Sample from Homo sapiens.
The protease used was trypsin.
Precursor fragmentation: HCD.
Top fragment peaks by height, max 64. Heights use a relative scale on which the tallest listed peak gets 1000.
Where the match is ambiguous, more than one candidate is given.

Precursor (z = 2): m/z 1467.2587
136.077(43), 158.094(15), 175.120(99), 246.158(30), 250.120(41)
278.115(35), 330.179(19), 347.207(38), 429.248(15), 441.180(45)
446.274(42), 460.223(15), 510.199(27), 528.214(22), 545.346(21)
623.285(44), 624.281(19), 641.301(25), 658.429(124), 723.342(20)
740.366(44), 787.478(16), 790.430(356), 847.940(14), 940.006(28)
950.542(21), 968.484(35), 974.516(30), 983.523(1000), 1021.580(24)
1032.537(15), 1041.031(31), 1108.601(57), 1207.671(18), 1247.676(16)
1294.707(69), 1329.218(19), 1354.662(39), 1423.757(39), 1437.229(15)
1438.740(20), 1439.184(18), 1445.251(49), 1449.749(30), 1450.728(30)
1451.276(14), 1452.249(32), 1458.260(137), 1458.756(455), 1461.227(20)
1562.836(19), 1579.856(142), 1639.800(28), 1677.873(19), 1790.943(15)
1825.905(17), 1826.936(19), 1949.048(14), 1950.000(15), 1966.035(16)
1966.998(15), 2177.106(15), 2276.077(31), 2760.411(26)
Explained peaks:
136.08 imm(Y)
158.09 y1-NH3
175.12 y1
246.16 y2
250.12 a2
278.12 b2
330.18 y3-NH3
347.21 y3
429.25 y4-NH3
441.18 b3
446.27 y4
510.20 b4-H2O
528.21 b4
545.35 y5
623.29 b5-H2O
641.30 b5
658.43 y6
723.34 b6-NH3
740.37 b6
787.48 y7
790.43 y14^2
847.94 y15^2
940.01 y17^2
950.54 y8
968.48 b8
974.52 y18-H2O^2
983.52 y18^2
1021.58 y9
1041.03 y19^2
1108.60 y10
1207.67 y11
1294.71 y12
1354.66 b12
1423.76 y13
1458.26 parent-H2O^2
1458.76 parent-NH3^2
1562.84 y14-NH3
1579.86 y14
1639.80 b14
1677.87 y15-NH3
1790.94 y16-NH3
1825.91 b16
1966.04 y18
2177.11 y20-NH3
2276.08 b20
Possible sequences:
1. NYYSLVLDSALDRESVSAYELVVTAR | 99%
PTMs: none
Intensity explained: 89%
Residues the ladder does not order: N1-Y2, A10-L11